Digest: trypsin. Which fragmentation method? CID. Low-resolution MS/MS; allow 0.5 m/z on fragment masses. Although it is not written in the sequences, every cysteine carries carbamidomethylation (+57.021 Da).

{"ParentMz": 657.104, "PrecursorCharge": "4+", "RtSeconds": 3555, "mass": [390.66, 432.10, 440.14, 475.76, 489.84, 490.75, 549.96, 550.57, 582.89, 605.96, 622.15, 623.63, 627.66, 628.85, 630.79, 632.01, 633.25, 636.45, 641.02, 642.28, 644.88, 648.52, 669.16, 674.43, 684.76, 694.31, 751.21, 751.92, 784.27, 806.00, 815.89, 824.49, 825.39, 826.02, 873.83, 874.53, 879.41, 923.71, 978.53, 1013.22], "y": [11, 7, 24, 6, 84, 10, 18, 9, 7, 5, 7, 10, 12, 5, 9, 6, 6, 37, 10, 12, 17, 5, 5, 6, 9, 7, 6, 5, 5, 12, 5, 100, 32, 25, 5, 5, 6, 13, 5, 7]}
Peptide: RLPGDIQVVPIGVGPHANMQELER
ID confidence: 90%
Runners-up: none in contention
Chemical formula: C114H189N35O34S
Calculated mass: 2624.3857 Da
Share of listed intensity explained: 48%
Order not shown by the fragments: R1-Q7, P10-G12, V13-M19, Q20-R24
Ions assigned: b7++ 390.66; b8++ 440.14; b9++ 489.84; y15+++ 549.96; b12++ 623.63; y5 674.43; y15++ 824.49; b8 879.41; y17++ 923.71; b9 978.53